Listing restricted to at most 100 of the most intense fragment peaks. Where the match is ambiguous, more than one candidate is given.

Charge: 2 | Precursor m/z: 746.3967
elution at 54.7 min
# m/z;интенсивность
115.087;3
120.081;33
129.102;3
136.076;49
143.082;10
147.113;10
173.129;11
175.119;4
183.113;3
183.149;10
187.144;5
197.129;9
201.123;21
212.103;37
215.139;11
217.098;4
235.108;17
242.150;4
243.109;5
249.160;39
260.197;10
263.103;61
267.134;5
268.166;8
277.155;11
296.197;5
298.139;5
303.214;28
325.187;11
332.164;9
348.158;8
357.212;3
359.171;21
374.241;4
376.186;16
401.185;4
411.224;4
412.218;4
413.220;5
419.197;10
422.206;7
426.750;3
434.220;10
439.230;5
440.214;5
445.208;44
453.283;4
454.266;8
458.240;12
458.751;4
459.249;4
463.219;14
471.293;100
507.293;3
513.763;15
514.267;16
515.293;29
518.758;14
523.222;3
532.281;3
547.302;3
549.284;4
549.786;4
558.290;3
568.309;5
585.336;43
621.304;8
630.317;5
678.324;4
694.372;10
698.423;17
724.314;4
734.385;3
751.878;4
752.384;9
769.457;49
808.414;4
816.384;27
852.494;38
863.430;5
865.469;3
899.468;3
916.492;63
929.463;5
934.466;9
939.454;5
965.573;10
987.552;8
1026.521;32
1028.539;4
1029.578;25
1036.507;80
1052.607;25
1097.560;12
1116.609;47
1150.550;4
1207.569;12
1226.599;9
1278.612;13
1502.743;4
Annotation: 147.113 -> y1 +K, 260.197 -> y2 +L, 374.241 -> y3 +N, 471.293 -> y4 +P, 585.336 -> y5 +N, 698.423 -> y6 +L, 769.457 -> y7 +A, 916.492 -> y8 +M[Oxidation], 458.751 -> y8^2, 1029.578 -> y9 +I, 515.293 -> y9^2, 1116.609 -> y10 +S, 263.103 -> b2 +FD, 376.186 -> b3 +I, 463.219 -> b4 +S, 129.102 -> y1-18, 357.212 -> y3-17, 453.283 -> y4-18, 454.266 -> y4-17, 568.309 -> y5-17, 852.494 -> y8-64, 899.468 -> y8-17, 426.750 -> y8-64^2, 965.573 -> y9-64, 1052.607 -> y10-64, 445.208 -> b4-18, 558.290 -> b5-18, 235.108 -> a2, 173.129 -> int IS-28, 183.113 -> int IS-18, 201.123 -> int IS, 212.103 -> int NP, 325.187 -> int LNP, 332.164 -> int IM[Oxidation]A, 348.158 -> int SIM[Oxidation], 419.197 -> int SIM[Oxidation]A, 439.230 -> int LNPN, 120.081 -> immonium F, 459.249 -> y8^2 13C
Peptide call: FDISIM[Oxidation]ALNPNLK (confidence 99%)
Modified residues: oxidation on M6
Formula: C67H110N16O20S
Monoisotopic mass: 1490.7803 Da
Share of listed intensity explained: 56%
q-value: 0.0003
Protein match: Argininosuccinate synthase (argG, P77973)
Observed mass: 1490.779 Da
Probably mixed in: LTAGNPMNFLGMAR/2 at m/z 746.87, with 175.119 -> y1, 215.139 -> b2, 434.220 -> y4, 547.302 -> y5, 694.372 -> y6, 808.414 -> y7, 939.454 -> y8, 1036.507 -> y9, 1150.550 -> y10, 1207.569 -> y11, 1278.612 -> y12

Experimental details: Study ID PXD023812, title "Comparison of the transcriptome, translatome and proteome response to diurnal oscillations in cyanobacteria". The sample was sourced from Synechocystis sp. PCC 6803 substr. GT-I. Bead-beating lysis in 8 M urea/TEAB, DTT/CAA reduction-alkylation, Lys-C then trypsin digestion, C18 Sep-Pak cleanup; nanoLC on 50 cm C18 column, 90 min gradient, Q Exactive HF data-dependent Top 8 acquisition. The proteins had been digested by trypsin. Instrument: Q Exactive HF; fragmentation: HCD.